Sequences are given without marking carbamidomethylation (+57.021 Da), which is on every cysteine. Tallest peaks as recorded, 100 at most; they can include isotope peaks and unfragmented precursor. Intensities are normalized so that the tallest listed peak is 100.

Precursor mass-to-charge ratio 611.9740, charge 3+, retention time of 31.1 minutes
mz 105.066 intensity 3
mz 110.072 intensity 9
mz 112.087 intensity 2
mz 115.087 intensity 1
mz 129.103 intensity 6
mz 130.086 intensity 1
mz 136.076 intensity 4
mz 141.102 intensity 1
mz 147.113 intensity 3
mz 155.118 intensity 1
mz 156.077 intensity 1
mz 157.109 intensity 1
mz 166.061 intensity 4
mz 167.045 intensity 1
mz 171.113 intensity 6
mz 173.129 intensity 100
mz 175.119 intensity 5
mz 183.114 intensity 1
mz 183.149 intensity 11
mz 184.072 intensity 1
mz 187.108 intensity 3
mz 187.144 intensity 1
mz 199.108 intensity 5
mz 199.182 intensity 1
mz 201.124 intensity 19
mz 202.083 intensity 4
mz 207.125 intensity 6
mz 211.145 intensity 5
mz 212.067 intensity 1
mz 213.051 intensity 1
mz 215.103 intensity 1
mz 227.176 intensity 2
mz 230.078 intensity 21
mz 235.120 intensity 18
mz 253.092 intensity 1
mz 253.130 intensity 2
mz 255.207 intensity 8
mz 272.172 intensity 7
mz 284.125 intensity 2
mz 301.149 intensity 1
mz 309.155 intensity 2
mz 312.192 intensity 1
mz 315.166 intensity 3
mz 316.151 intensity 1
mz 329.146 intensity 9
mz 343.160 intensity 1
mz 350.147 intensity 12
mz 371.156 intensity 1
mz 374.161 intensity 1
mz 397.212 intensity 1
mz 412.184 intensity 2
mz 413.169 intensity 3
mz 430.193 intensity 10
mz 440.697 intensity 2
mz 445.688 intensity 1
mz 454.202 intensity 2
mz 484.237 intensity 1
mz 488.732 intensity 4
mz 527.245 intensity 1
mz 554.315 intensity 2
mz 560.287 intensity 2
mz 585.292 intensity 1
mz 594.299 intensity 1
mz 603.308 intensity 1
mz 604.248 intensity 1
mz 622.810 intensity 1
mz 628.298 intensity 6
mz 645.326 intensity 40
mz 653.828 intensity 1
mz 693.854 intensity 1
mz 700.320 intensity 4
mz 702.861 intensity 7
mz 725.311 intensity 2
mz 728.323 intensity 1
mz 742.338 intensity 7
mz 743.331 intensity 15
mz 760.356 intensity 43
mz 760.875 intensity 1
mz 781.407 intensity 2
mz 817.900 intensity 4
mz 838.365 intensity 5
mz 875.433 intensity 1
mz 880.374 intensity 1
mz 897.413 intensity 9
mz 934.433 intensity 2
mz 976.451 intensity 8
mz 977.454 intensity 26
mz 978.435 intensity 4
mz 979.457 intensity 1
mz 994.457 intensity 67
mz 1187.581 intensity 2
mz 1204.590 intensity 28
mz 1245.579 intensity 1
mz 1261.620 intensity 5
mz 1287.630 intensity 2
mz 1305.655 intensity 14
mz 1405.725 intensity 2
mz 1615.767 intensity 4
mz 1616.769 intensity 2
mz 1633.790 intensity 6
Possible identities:
* SINDVTPIPHN(+0.98)GCRPR (almost certain)
Mods: deamidation on N11
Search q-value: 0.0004
Peak identities: Imm-H (110.072), Imm-R-NH3 (112.087), y1-H2O (157.109), int TP-CO (171.113), a2 (173.129), y1 (175.119), b2-H2O (183.114), int PI-CO (183.149), int DV-CO (187.108), int TP (199.108), b2 (201.124), int ND-CO (202.083), int PH-CO (207.125), int PI (211.145), int DV (215.103), int ND (230.078), int PH (235.120), int HN(+0.98) (253.092), y2 (272.172), int TPI (312.192), b3 (315.166), int DVT (316.151), int NDV (329.146), int IND (343.160), int PHN(+0.98) (350.147), int GCR (374.161), b4-H2O (412.184), b4-NH3 (413.169), b4 (430.193), y7-NH3++ (440.697), int PIPHN(+0.98) (560.287), y10-NH3++ (594.299), y5-NH3 (628.298), y5 (645.326), y12-H2O++ (693.854), y12++ (702.861), y6-NH3 (743.331), y6 (760.356), y7-NH3 (880.374), y7 (897.413), y8-NH3 (977.454), y8 (994.457), y10-NH3 (1187.581), y10 (1204.590), y11-H2O (1287.630), y11 (1305.655), y14-H2O (1615.767), y14-H2O 13C (1616.769), y14 (1633.790)

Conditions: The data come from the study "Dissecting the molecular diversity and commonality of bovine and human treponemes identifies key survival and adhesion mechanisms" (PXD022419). Experimental condition: material: cell pellet. Proteins were proteolysed with trypsin. The instrument in this experiment was Q Exactive.